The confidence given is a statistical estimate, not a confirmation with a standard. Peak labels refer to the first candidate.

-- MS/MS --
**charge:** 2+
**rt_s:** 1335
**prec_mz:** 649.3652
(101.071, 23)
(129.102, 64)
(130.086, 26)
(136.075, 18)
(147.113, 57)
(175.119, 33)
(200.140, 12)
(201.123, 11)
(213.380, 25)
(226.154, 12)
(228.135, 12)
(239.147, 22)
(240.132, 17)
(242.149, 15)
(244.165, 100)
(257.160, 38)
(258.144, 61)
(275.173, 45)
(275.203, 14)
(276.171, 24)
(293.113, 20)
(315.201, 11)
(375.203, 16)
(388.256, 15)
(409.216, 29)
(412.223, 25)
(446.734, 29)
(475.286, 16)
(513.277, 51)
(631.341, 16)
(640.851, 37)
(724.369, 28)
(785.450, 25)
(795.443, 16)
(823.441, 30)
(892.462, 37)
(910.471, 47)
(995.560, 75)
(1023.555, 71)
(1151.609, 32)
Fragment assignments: 147.113: y1+, 275.173: y2+, 388.256: y3+, 475.286: y4+, 785.450: y7+, 513.277: b5+, 724.369: b7+, 823.441: b8+, 412.223: b8++, 910.471: b9+, 1023.555: b10+, 1151.609: b11+, 129.102: y1-H2O+, 130.086: y1-NH3+, 257.160: y2-H2O+, 258.144: y2-NH3+, 239.147: b2-NH3+, 892.462: b9-H2O+, 446.734: b9-H2O++, 795.443: a8+, 995.560: a10+, 640.851: parent-NH3++, 201.123: int SI, 228.135: int VAG, 242.149: int IQ, 101.071: immonium Q
Possible sequences:
1. RVAGEPNVSIQK: confident, 99%
Formula: C55H96N18O18; Calculated monoisotopic mass: 1296.7150 Da; Matched intensity: 72%; Cleavages seen: 6 of 11; Observed mass: 1296.716 Da

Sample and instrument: The sample was obtained from Maribacter sp. MAR_2009_72. Sample details: strain: MAR_2009_72 (DSM 29384); material: cells; medium: HaHa_100V with 0.3 g/L casamino acids; treatment: galactose; dose: 2 g/L; time: harvest at OD600 0.25. Digestion was done with trypsin. The fragmentation method was HCD, and the measurements were made on Q Exactive HF.